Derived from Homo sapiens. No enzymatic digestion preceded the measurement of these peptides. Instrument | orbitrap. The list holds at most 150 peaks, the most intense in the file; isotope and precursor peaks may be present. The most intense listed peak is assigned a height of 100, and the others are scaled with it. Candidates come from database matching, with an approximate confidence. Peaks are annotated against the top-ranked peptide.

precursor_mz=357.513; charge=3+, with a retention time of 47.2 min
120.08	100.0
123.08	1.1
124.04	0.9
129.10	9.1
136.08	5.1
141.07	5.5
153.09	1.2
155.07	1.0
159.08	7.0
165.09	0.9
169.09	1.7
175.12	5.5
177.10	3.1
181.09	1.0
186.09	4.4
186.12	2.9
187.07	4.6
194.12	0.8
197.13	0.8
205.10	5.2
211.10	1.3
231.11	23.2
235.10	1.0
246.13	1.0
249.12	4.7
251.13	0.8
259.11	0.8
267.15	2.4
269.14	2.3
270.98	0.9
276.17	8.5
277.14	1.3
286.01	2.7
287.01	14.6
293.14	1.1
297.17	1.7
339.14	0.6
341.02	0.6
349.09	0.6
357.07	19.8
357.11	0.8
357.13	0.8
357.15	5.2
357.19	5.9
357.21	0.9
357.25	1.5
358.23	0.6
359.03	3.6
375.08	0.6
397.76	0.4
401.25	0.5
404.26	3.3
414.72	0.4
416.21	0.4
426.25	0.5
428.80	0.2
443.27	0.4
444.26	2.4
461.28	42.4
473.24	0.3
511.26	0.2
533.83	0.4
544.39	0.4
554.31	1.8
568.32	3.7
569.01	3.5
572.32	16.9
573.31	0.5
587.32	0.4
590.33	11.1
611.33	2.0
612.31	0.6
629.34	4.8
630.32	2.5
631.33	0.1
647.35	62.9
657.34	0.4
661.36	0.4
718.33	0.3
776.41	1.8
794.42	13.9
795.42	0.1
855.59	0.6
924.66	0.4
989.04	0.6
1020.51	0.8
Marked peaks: 175.12: y1 +R; 276.17: y2 +T; 404.26: y3 +K; 461.28: y4 +G; 590.33: y5 +E; 647.35: y6 +G; 794.42: y7 +F; 194.12: y3-NH3++; 443.27: y4-H2O; 444.26: y4-NH3; 572.32: y5-H2O; 629.34: y6-H2O; 630.32: y6-NH3; 776.41: y7-H2O; 259.11: b2-H2O; 249.12: a2; 159.08: int. GE-CO; 177.10: int. FG-CO; 186.12: int. GK; 187.07: int. GE; 205.10: int. FG; 416.21: int. EGKT; 120.08: imm(F); 631.33: y6-NH3 isotope; 795.42: y7 isotope
Candidate: EFFGEGKTR
Certainty: 0.99
Monoisotopic mass: 1069.5193 Da | Backbone bonds with an ion: 7 of 8 | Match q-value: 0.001 | From protein: Double-stranded RNA-binding protein Staufen homolog 2 (STAU2, Q9NUL3) | Neutral mass: 1069.517 Da